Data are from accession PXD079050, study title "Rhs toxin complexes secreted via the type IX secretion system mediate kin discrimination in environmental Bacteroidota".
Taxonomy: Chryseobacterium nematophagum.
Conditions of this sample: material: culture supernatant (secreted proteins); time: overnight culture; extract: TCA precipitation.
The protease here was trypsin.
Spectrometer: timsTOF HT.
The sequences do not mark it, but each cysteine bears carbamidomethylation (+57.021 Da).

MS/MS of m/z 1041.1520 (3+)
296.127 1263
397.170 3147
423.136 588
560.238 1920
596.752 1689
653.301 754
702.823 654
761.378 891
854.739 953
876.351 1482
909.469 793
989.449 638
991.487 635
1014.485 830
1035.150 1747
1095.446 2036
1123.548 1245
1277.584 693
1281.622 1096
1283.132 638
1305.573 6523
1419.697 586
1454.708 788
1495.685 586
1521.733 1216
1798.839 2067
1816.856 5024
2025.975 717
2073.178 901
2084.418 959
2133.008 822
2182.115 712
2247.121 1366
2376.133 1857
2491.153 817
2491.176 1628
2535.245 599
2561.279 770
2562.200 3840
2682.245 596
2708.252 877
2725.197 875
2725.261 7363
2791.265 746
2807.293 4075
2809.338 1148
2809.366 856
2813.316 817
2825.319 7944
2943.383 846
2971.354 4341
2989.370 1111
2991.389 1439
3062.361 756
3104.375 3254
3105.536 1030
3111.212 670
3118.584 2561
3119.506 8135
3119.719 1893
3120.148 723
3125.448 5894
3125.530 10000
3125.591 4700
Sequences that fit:
#1 CFDSNDKEVPIPPNYKDLIMNAYTYN (90%)
Modifications: only the fixed ones | Calculated mass: 3120.4209 Da | Share of listed intensity explained: 42% | Backbone bonds with an ion: 11 of 25 | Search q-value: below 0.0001 | Protein: Uncharacterized protein (D1632_05550, A0A3M7LFU7) | Species: Chryseobacterium nematophagum | Neutral mass: 3120.434 Da
Fragment annotation: 296.13: y2 +YN, 397.17: y3 +T, 560.24: y4 +Y, 876.35: y7 +MNA, 989.45: y8 +I, 1816.86: y15, 423.14: b3 +CFD, 1095.45: b9, 596.75: b10++ +P, 1305.57: b11 +I, 653.30: b11++, 2133.01: b18, 1123.55: b19++ +I, 2491.15: b21 +MN, 2562.20: b22 +A, 1281.62: b22++, 2725.26: b23 +Y, 2989.37: b25 +TY, 1798.84: y15-H2O, 2682.25: y23-NH3, 2943.38: y25-H2O, 2708.25: b23-NH3, 2809.34: b24-NH3, 2971.35: b25-H2O, 1277.58: a11, 1035.15: precursor-H2O+++